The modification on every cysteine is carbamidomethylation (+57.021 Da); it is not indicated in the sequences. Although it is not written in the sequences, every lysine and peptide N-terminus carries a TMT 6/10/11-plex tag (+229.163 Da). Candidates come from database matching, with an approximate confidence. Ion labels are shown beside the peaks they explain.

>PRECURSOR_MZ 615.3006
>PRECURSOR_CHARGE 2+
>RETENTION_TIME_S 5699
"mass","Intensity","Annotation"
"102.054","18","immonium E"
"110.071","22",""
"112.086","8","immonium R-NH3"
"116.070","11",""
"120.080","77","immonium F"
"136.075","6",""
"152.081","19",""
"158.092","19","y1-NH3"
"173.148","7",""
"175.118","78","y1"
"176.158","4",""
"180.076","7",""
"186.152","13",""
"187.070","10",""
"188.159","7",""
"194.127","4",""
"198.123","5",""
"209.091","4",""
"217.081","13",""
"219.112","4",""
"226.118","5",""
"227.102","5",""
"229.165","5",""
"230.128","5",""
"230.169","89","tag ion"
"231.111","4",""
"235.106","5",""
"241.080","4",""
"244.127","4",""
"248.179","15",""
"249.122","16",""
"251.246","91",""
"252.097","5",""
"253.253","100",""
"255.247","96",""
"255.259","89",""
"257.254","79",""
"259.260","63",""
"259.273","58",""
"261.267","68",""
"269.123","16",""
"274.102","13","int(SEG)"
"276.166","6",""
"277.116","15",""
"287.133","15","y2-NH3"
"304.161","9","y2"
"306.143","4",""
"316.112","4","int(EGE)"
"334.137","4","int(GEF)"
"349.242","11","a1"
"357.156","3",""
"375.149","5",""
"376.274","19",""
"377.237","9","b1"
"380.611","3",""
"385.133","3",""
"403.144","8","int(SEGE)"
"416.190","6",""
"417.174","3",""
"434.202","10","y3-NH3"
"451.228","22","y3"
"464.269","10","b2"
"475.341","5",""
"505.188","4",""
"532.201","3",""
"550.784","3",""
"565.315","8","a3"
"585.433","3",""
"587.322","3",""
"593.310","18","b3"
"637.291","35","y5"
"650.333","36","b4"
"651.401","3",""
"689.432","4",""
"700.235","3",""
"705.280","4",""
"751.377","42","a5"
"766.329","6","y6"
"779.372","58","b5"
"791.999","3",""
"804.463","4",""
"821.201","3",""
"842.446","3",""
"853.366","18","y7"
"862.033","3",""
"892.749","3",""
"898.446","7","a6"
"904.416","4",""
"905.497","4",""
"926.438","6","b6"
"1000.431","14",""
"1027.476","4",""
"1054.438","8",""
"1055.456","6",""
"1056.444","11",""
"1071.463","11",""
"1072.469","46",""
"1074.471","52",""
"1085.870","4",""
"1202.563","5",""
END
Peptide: FSEGEFER
Chance of being right: 99%
Mods: only the fixed ones; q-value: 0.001; Residues whose order the peaks leave open: none

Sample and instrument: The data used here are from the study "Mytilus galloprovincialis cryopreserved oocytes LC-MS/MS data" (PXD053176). The biological material was derived from Mytilus galloprovincialis. Sample conditions: material: oocytes; multiplexed conditions: seawater control, DMSO 1.5 M, ethylene glycol 1.5 M, each cryoprotectant with flash freezing or monitored slow freezing; fraction: 1. Peptides were generated by digestion with trypsin. Measurements were performed with LTQ Orbitrap Elite as the instrument.